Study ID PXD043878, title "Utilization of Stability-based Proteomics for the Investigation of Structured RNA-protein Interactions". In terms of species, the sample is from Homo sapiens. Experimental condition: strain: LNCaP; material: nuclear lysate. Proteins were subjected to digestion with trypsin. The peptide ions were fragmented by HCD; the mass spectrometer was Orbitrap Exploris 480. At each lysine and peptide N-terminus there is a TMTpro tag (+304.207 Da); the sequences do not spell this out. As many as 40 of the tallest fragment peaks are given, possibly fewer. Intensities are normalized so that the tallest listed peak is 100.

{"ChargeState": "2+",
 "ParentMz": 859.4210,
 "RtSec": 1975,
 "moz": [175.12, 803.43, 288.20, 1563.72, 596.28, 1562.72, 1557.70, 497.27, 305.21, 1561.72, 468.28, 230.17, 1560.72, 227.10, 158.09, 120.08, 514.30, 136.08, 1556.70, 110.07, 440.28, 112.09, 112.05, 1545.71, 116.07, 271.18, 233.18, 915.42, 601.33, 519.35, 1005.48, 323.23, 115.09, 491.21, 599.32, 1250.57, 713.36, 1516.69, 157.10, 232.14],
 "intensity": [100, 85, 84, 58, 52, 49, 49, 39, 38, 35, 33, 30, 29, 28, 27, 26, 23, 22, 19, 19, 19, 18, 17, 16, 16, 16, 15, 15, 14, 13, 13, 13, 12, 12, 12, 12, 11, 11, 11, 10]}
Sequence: YMNSDTTSPELR (confidence 99%)
Formula: C66[13C]7H117N17[15N]2O26S | Backbone bonds with an ion: 8 of 11 | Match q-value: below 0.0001 | From protein: Paired amphipathic helix protein Sin3a (SIN3A, Q96ST3) | Position in protein: 1105-1116 | Taxon: Homo sapiens | Precursor neutral mass: 1716.827 Da | Residues whose order the peaks leave open: S4-D5, P9-E10
Peak identities:
* 175.12 = y1
* 288.20 = y2
* 514.30 = y4
* 601.33 = y5
* 803.43 = y7
* 1005.48 = y9
* 1250.57 = y11
* 468.28 = b1
* 599.32 = b2
* 713.36 = b3
* 915.42 = b5
* 158.09 = y1-NH3
* 271.18 = y2-NH3
* 497.27 = y4-NH3
* 440.28 = a1
* 227.10 = internal PE
* 112.09 = immonium R-NH3
* 136.08 = immonium Y
* 305.21 = intact tag